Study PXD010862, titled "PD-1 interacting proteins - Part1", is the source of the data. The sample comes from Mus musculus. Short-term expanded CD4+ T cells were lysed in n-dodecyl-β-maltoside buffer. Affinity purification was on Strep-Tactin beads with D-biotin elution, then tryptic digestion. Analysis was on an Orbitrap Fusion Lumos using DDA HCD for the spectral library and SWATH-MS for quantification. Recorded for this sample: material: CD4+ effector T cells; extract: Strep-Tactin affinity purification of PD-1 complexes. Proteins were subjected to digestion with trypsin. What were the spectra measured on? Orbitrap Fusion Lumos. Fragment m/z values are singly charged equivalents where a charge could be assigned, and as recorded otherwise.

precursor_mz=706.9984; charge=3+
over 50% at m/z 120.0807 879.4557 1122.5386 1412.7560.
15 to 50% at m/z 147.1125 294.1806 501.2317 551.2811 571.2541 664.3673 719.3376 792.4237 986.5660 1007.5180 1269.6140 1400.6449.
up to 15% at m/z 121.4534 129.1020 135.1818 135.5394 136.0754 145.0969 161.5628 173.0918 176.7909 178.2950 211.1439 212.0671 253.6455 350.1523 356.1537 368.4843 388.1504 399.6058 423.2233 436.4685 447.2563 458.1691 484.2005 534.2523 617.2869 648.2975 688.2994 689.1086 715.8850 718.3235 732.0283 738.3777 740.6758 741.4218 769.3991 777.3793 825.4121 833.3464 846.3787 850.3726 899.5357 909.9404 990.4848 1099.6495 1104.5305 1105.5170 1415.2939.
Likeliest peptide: ATS[Formyl]NVFAMFDQSQIQEFK [75%] / AT[Formyl]SNVFAMFDQSQIQEFK [5%]
Observed mass: 2117.973 Da
Marked peaks under the best match:
| m/z | ion |
|---|---|
| 147.1125 | y1 |
| 294.1806 | y2 |
| 423.2233 | y3 |
| 551.2811 | y4 |
| 664.3673 | y5 |
| 792.4237 | y6 |
| 879.4557 | y7 |
| 1007.5180 | y8 |
| 1122.5386 | y9 |
| 1269.6140 | y10 |
| 1400.6449 | y11 |
| 173.0918 | b2 |
| 501.2317 | b5 |
| 648.2975 | b6 |
| 719.3376 | b7 |
| 850.3726 | b8 |
| 129.1020 | y1-H2O |
| 534.2523 | y4-NH3 |
| 990.4848 | y8-NH3 |
| 1104.5305 | y9-H2O |
| 1105.5170 | y9-NH3 |
| 484.2005 | b5-NH3 |
| 833.3464 | b8-NH3 |
| 145.0969 | a2 |
| 350.1523 | int FAM |
| 120.0807 | imm F |